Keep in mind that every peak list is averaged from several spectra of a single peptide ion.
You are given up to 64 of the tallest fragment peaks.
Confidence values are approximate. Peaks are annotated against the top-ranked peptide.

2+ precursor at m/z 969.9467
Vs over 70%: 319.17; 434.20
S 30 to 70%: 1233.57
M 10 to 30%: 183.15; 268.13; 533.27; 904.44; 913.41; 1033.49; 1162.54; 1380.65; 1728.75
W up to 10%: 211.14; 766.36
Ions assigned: y3 +SGR 319.17 | y4 +N(+0.98) 434.20 | y5 +V 533.27 | y9 904.44 | y10 +E 1033.49 | y11 +E 1162.54 | y12 +A 1233.57 | y13 +F 1380.65 | y16 +STC(+57.02) 1728.75 | y17^2 +P 913.41 | b2 +LP 211.14 | a2 183.15
Proposed sequence: LPSTC(+57.02)FAEENGSIVN(+0.98)SGR
P(correct): 98%
Mods: carbamidomethylation on C5 and deamidation on N15
Molecular formula: C80H127N23O31S
Share of listed intensity explained: 95%
Bond coverage: 10 of 17
Source protein: Formate dehydrogenase-O major subunit (fdoG, P32176)
Residues: 614-631
Order not fixed by the main ion series: S3-C5, N10-I13, S16-R18

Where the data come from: The biological source of the sample is Escherichia coli. Precursors were fragmented using HCD.